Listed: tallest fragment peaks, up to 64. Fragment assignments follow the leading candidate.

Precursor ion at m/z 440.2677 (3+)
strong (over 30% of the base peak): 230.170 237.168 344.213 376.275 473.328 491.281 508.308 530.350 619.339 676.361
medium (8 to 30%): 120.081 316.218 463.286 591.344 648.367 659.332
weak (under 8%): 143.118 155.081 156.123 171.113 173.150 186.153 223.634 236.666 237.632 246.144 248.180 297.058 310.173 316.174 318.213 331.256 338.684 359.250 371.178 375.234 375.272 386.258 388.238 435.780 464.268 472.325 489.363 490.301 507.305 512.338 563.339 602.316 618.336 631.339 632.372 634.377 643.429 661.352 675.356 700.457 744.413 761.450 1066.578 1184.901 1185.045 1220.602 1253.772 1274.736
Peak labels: 376.275 y1 +K(+229.16), 473.328 y2 +P, 237.168 y2++, 530.350 y3 +G, 643.429 y4 +I, 700.457 y5 +G, 344.213 b1 +(+229.16)-N, 491.281 b2 +F, 619.339 b3 +Q, 676.361 b4 +G, 359.250 y1-NH3, 512.338 y3-H2O, 602.316 b3-NH3, 659.332 b4-NH3, 316.218 a1, 463.286 a2, 591.344 a3, 648.367 a4, 143.118 int GI-CO, 155.081 int GP, 171.113 int GI, 120.081 immonium F, 230.170 cleaved tag
What it could be:
1. (+229.16)-NFQGIGPK(+229.16) (prob. 0.99)
Modified residues: a TMT 6/10/11-plex tag on the N-terminus and a TMT 6/10/11-plex tag on K8 | Mass error: +0.2 ppm | Explained intensity: 83% | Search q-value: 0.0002 | From protein: Macrophage metalloelastase (MMP12, P39900) | Position in protein: 421-428 | Taxon: Homo sapiens | Precursor neutral mass: 1317.781 Da

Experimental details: In terms of species, the sample is from Homo sapiens. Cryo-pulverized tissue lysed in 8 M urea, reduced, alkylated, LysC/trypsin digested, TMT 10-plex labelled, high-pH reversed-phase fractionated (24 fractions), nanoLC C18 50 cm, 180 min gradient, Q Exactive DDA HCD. Sample conditions: material: lung tissue; clinical group: never-smoker lung adenocarcinoma without EGFR or ALK alteration; extract: tryptic peptides, high-pH reversed-phase fraction, global proteome; fraction: 17. The digesting enzyme was trypsin. MS2 spectra: HCD, acquired on Q Exactive.